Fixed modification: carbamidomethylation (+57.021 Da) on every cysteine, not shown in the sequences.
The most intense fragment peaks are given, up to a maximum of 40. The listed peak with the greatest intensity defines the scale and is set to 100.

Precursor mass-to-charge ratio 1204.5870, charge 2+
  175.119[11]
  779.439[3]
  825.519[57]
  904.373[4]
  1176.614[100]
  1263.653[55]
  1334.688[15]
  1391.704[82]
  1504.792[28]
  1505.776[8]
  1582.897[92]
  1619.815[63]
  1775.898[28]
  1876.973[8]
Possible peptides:
1. LGDDMTGVDLGASPGGWTYQLVR	good
Modifications: none
Molecular formula: C105H162N28O35S
Monoisotopic mass: 2407.1478 Da
Precursor error: +4.8 ppm
Bonds covered: 10 of 22
From protein: Ribosomal RNA large subunit methyltransferase M (rlmM, Q88L23)
Residues: 204-226
Protein's organism: Pseudomonas putida
Residues whose order the peaks leave open: L1-M5, G7-V8, P14-W17, T18-V22
Ion assignments:
y1 +R 175.119
y6 779.439
y10 1176.614
y11 +S 1263.653
y12 +A 1334.688
y13 +G 1391.704
y14 +L 1504.792
y15 +D 1619.815
y17 +GV 1775.898
y18 +T 1876.973
b9 904.373

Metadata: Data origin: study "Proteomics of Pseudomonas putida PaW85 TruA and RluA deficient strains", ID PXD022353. Organism of origin: Pseudomonas putida KT2440. Recorded for this sample: strain: PaW85 (KT2440 isogenic); material: whole cells; genotype: truA deletion; medium: M9 glucose + casamino acids; time: mid-log phase. Enzyme used for proteolysis: trypsin. The instrument used was LTQ Orbitrap XL.